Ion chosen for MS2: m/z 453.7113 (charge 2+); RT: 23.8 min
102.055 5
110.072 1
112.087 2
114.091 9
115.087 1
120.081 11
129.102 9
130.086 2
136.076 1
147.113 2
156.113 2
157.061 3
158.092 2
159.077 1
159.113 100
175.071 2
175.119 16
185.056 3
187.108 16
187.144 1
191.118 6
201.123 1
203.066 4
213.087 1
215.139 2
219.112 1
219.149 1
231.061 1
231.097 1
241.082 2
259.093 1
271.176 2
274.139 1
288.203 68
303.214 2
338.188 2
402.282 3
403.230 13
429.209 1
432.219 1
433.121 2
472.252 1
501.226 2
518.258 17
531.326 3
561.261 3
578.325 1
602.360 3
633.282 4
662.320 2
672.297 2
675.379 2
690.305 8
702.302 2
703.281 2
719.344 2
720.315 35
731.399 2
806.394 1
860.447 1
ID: SVSDN(deam)DIR, 99%
Modifications: deamidation on N5 | Formula: C35H59N11O17 | Calculated monoisotopic mass: 905.4090 Da | Precursor mass error: -1.1 ppm | Intensity explained: 73% | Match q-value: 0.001 | Source protein: Transitional endoplasmic reticulum ATPase (VCP, P55072) | Position in protein: 746-753 | Species: Homo sapiens | Order not fixed by the main ion series: S1-V2
Assigned peaks:
ion	m/z
y1	175.12
y2	288.20
y3	403.23
y4	518.26
y5	633.28
y6	720.32
b2	187.11
b3	274.14
y1-NH3	158.09
y2-NH3	271.18
y4-NH3	501.23
y6-H2O	702.30
a2	159.11
int. SD-CO	175.07
int. SD-H2O	185.06
int. SD	203.07
int. DN(deam)	231.06
int. SDN(deam)D	433.12
R-NH3 immonium	112.09

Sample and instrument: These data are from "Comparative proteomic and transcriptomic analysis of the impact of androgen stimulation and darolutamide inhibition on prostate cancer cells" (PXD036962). Species sampled: Homo sapiens. Sample details: strain: VCaP; material: prostate cancer cell line. Proteins were digested with trypsin. Peptides were fragmented with HCD and the spectra were recorded on Q Exactive Plus.